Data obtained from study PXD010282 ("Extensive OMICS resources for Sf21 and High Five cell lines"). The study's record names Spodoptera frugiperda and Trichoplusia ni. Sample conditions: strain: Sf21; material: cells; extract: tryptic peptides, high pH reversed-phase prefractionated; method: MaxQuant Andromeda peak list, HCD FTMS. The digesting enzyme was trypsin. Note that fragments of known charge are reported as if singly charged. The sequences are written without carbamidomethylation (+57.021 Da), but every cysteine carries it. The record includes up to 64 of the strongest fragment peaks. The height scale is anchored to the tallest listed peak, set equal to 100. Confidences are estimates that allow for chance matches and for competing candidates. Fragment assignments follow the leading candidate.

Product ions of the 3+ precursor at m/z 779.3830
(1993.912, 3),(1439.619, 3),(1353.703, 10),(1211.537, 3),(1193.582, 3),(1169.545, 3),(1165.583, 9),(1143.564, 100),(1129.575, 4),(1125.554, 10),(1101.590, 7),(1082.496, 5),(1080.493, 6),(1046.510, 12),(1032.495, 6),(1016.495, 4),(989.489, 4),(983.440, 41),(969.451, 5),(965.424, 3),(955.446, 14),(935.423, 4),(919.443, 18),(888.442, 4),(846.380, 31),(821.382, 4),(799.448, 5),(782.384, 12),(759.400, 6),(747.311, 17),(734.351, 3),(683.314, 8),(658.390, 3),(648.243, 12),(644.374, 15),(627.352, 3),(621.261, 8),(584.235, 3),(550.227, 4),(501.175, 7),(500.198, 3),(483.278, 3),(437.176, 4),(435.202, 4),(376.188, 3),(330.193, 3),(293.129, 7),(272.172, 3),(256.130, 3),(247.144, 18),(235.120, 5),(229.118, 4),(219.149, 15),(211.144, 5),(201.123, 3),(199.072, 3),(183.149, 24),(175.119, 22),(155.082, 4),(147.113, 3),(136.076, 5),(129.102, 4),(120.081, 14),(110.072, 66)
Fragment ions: 175.12: y1 +R | 644.37: y5 | 759.40: y6 +D | 888.44: y7 +E | 989.49: y8 +T | 1046.51: y9 +G | 1143.56: y10 +P | 1353.70: y12 +PL | 501.18: b4 | 648.24: b5 +F | 747.31: b6 +V | 846.38: b7 +V | 983.44: b8 +H | 1080.49: b9 +P | 1193.58: b10 +L | 627.35: y5-NH3 | 1125.55: y10-H2O | 199.07: b2-H2O | 437.18: b4-CH4SO | 683.31: b6-CH4SO | 782.38: b7-CH4SO | 919.44: b8-CH4SO | 965.42: b8-H2O | 1016.50: b9-CH4SO | 1129.58: b10-CH4SO | 955.45: a8 | 1165.58: a10 | 155.08: internal-PG | 183.15: internal-PL-CO | 201.12: internal-ID-CO | 211.14: internal-PL | 219.15: internal-FV-CO | 229.12: internal-ID | 235.12: internal-HP | 247.14: internal-FV | 256.13: internal-PGT | 500.20: internal-PGTED | 110.07: imm H | 120.08: imm F
Proposed peptide: [Acetyl]-SSM[Oxidation]HFVVHPLPGTEDQLIDR
Match confidence: 99%
Modifications: acetylation on the N-terminus and oxidation on M3 | Mass error: +0.2 ppm | Explained intensity: 84% | Measured neutral mass: 2335.127 Da | Residues whose order the peaks leave open: S1-H4, Q16-D19